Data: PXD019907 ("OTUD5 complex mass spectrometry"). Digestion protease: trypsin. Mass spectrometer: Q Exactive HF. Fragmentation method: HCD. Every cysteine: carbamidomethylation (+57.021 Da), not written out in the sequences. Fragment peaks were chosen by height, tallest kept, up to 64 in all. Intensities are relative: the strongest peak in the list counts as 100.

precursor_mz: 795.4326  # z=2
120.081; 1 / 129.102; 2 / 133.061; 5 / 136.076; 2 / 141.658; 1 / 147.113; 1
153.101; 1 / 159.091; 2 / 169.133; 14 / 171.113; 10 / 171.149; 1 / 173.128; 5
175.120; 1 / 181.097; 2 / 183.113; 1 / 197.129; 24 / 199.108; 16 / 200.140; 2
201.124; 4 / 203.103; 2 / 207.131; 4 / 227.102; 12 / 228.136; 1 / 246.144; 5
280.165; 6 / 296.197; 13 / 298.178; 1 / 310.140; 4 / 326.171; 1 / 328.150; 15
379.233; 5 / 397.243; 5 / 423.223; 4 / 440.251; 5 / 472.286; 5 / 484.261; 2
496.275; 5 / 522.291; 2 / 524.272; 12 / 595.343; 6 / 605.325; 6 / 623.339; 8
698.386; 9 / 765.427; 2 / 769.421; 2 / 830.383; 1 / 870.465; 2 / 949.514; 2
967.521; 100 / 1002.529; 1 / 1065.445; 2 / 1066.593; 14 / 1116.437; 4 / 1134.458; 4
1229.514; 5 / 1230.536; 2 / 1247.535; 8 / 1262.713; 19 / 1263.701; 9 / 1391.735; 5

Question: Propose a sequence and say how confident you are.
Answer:
  TPEPVVPTAPELRPS - very high

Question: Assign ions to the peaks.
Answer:
* 203.103 = y2
* 472.286 = y4
* 698.386 = y6
* 769.421 = y7
* 870.465 = y8
* 967.521 = y9
* 484.261 = y9(2+)
* 1066.593 = y10
* 1262.713 = y12
* 1391.735 = y13
* 199.108 = b2
* 328.150 = b3
* 524.272 = b5
* 623.339 = b6
* 949.514 = y9-H2O
* 181.097 = b2-H2O
* 310.140 = b3-H2O
* 605.325 = b6-H2O
* 171.113 = a2
* 496.275 = a5
* 595.343 = a6
* 169.133 = int. PV-CO
* 197.129 = int. PV
* 227.102 = int. PE
* 280.165 = int. VPT-H2O
* 296.197 = int. PVV
* 298.178 = int. VPT
* 326.171 = int. EPV
* 397.243 = int. VVPT
* 423.223 = int. PEPV
* 522.291 = int. PEPVV

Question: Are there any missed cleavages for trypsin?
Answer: Missed cleavages: none.

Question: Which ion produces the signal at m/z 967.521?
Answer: m/z 967.521 is assigned as y9, that is, the last 9 residues (PTAPELRPS), charge 1+.